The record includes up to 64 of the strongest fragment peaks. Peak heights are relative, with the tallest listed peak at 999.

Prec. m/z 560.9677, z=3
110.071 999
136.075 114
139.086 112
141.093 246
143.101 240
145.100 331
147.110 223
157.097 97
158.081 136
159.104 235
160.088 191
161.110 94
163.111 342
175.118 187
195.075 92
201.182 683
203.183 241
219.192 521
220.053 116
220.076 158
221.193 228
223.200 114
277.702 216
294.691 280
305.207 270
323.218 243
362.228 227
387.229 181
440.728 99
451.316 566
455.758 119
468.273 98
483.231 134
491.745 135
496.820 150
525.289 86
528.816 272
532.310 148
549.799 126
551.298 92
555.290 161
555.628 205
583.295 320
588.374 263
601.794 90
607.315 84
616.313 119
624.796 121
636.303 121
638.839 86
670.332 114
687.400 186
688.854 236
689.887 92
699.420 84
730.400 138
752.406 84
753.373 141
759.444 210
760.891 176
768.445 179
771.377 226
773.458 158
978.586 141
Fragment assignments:
mz,ion
451.316,y1
588.374,y2
294.691,y2^2
773.458,y4
387.229,y4^2
455.758,y5^2
549.799,y7^2
607.315,y8^2
468.273,b1
583.295,b2
670.332,b3
771.377,b4
483.231,b6^2
753.373,b4-H2O
555.290,precursor-NH3^3
110.071,immonium H
136.075,immonium Y
555.628,precursor-NH3^3 isotope
Putative peptide: (itraq8)-YDSTHGQHK(itraq8) (almost certain)
Modifications: an iTRAQ 8-plex tag on the N-terminus and an iTRAQ 8-plex tag on K9
Chemical formula: C59[13C]14H113N21[15N]2O22
Error: -1.7 ppm
Intensity explained: 33%
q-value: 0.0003
Observed mass: 1679.881 Da

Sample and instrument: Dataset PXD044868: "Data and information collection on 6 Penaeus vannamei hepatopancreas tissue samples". The sample was taken from Penaeus vannamei. Proteins were cut into peptides with trypsin. Instrument of acquisition: Q Exactive HF.